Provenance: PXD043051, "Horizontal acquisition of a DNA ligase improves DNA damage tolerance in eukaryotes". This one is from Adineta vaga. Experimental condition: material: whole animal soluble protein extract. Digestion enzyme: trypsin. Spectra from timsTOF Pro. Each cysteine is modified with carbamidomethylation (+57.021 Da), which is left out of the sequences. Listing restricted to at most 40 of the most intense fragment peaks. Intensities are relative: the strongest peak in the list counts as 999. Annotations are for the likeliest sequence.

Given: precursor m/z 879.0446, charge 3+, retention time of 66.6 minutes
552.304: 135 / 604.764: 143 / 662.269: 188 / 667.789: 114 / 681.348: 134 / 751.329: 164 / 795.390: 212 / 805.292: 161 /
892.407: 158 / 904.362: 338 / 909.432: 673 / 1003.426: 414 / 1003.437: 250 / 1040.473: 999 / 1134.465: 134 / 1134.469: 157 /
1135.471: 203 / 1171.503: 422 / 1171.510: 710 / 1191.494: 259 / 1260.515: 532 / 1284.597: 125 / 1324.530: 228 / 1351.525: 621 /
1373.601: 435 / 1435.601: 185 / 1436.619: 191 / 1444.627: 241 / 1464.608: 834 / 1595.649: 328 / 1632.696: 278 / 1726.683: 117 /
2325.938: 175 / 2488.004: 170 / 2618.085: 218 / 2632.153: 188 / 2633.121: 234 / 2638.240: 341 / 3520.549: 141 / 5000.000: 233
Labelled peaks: {"552.304": "y4", "681.348": "y5", "795.390": "y6", "909.432": "y7", "1040.473": "y8", "1171.510": "y9", "1284.597": "y10", "1444.627": "y11", "751.329": "y12²⁺", "1632.696": "y13", "805.292": "b7", "904.362": "b8", "1003.426": "b9", "1134.469": "b10", "1191.494": "b11", "1351.525": "b12", "1464.608": "b13", "1595.649": "b14", "1726.683": "b15", "2325.938": "b20", "892.407": "y7-NH3", "1436.619": "a13", "1135.471": "b10+i"}
Sequence: YMNGHSDVVMGCLMMNNEELYK
P(correct): 99%
Modified residues: only the fixed ones
Molecular formula: C110H171N29O36S5
Precursor error: +2.8 ppm
Explained intensity: 65%
Backbone bonds with an ion: 13 of 21
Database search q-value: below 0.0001
Residues the ladder does not order: Y1-D7, E19-L20, Y21-K22